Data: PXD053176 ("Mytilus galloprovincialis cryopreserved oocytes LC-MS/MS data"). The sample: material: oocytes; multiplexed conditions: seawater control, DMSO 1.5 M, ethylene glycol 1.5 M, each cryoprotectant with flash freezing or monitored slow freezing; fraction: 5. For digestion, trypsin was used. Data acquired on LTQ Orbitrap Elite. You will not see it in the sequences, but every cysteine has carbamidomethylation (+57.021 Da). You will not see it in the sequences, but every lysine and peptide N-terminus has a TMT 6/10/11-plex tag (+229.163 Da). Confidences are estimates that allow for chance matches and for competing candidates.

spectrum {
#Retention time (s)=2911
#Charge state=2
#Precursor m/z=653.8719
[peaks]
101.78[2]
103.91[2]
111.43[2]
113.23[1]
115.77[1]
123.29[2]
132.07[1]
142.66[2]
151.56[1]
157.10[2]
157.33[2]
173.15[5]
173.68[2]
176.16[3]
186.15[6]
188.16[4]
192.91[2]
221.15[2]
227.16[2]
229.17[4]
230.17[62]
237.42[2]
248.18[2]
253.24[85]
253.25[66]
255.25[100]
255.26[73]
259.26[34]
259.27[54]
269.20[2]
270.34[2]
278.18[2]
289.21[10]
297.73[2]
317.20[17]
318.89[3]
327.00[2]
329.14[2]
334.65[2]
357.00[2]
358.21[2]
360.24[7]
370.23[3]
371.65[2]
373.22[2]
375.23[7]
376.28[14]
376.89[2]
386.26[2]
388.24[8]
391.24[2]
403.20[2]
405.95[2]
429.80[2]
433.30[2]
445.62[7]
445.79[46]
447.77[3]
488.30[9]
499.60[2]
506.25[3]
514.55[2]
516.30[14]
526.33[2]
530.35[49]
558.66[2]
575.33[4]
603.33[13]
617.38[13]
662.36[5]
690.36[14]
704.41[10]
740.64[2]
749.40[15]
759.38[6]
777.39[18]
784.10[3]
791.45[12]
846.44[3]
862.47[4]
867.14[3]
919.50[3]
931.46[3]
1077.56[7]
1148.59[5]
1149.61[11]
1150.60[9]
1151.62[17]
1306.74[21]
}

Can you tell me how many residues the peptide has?
The peptide is 10 residues long.

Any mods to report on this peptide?
No, none to report.

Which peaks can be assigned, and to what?
y1 = 376.28; y2 = 433.30; y3 = 530.35; y4 = 617.38; y5 = 704.41; y6 = 791.45; y8 = 919.50; b1 = 317.20; b2 = 388.24; b4 = 516.30; b5 = 603.33; b6 = 690.36; b7 = 777.39; b9 = 931.46; b2-H2O = 370.23; b7-H2O = 759.38; a1 = 289.21; a2 = 360.24; a4 = 488.30; a5 = 575.33; a6 = 662.36; a7 = 749.40; parent = 1306.74; internal SSPG = 329.14; intact tag = 230.17

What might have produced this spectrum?
#1 SAGASSSPGK (firm, 99%)

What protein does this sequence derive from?
Small subunit ribosomal protein S22 (MGAL_10B065374, A0A8B6G750), residues 25 to 34.

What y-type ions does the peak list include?
y1, y2, y3, y4, y5, y6 and y8.

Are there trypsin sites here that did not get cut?
None.

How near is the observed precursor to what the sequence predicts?
From the calculated m/z, 653.8720, an error of -0.1 ppm follows.